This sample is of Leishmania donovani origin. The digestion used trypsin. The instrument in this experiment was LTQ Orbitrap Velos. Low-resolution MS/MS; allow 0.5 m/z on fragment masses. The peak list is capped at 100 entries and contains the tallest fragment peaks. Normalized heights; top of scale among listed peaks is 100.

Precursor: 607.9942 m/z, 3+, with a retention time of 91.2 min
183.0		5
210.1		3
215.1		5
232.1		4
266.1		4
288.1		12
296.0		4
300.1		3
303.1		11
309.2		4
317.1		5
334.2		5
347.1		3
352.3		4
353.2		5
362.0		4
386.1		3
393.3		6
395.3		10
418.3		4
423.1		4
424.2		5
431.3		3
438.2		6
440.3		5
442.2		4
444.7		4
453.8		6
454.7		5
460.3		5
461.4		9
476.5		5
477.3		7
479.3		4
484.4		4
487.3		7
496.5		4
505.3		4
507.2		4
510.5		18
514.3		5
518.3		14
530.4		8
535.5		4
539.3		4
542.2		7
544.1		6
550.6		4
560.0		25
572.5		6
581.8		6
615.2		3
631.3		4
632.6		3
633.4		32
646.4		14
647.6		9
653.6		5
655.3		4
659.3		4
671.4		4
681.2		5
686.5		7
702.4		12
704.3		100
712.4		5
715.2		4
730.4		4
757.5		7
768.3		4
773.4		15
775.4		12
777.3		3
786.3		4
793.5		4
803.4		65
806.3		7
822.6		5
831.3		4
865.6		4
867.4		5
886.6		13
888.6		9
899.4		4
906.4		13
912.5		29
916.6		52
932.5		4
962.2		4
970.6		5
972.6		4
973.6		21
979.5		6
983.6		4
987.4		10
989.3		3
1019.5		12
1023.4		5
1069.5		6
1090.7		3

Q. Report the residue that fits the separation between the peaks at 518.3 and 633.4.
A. Taking the difference yields 115.1, in agreement with aspartate (D), residue mass 115.0.

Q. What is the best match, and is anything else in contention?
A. HKVPGAC(+57.02)GVLVADTELR
Chance of being right: 99%

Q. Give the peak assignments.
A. b2 266.1, y2 288.1, b9^3 303.1, b8-H2O^2 395.3, b10^2 510.5, y4 518.3, b11^2 560.0, y5 633.4, y6 704.3, y7 803.4, b9 906.4, y8 916.6, b10 1019.5

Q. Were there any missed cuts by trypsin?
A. Missed cleavages: 1; C-terminal to K2.

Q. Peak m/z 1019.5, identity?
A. The ion at m/z 1019.5 is b10, corresponding to the first 10 residues (HKVPGACGVL), charge 1+.

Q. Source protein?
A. AMP-binding enzyme family protein (CGC21_19100, A0A504XTR4), residues 436 to 452 (not unique: other genes encoding it, 1).